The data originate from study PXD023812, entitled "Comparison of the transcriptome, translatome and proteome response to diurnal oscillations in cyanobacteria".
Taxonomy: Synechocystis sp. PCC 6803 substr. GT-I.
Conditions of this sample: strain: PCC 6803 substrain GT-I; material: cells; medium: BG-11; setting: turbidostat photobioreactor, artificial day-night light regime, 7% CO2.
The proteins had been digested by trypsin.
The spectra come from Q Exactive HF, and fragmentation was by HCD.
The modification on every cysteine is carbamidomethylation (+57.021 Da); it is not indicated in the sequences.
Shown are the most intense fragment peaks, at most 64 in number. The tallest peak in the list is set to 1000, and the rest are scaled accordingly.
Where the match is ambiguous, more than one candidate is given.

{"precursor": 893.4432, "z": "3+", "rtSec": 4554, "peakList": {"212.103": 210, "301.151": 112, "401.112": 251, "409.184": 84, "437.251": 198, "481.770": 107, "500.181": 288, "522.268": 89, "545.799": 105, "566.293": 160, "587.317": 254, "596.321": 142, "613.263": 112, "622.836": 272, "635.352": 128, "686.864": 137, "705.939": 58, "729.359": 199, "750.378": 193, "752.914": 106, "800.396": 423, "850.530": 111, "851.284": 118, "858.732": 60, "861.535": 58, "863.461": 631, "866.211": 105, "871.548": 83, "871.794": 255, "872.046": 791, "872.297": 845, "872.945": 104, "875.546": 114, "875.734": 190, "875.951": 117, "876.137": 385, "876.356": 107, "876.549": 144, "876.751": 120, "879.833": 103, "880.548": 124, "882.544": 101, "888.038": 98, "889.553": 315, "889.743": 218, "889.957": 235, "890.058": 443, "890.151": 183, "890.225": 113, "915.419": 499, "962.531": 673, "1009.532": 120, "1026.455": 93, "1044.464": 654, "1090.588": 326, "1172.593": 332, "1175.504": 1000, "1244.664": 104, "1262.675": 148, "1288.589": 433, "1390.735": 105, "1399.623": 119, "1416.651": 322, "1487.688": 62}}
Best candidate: N[Deamidated]GVHIIDLVQTAQLMEDAYEYVR
Certainty: 90%
Molecular formula: C118H184N30O39S | Monoisotopic mass: 2677.3058 Da | Error: +0.7 ppm | Backbone bonds with an ion: 17 of 22 | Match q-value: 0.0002 | From protein: Small ribosomal subunit protein uS2 (rpsB, P74071) | Position in protein: 36-58 | Precursor neutral mass: 2677.308 Da | Order taken from the database: N1-H4, Y21-R23
Peaks accounted for: 301.151 (int QTA); 409.184 (b4); 437.251 (y3); 481.770 (b9^2+); 522.268 (b5); 545.799 (b10^2+); 566.293 (y4); 587.317 (b11-18^2+); 596.321 (b11^2+); 622.836 (b12-18^2+); 635.352 (b6); 686.864 (b13-18^2+); 729.359 (y5); 750.378 (b7); 800.396 (y6); 863.461 (b8); 915.419 (y7); 962.531 (b9); 1026.455 (y8-18); 1044.464 (y8); 1090.588 (b10); 1175.504 (y9); 1244.664 (b12-18); 1262.675 (b12); 1288.589 (y10); 1390.735 (b13); 1399.623 (y11-17); 1416.651 (y11); 1487.688 (y12)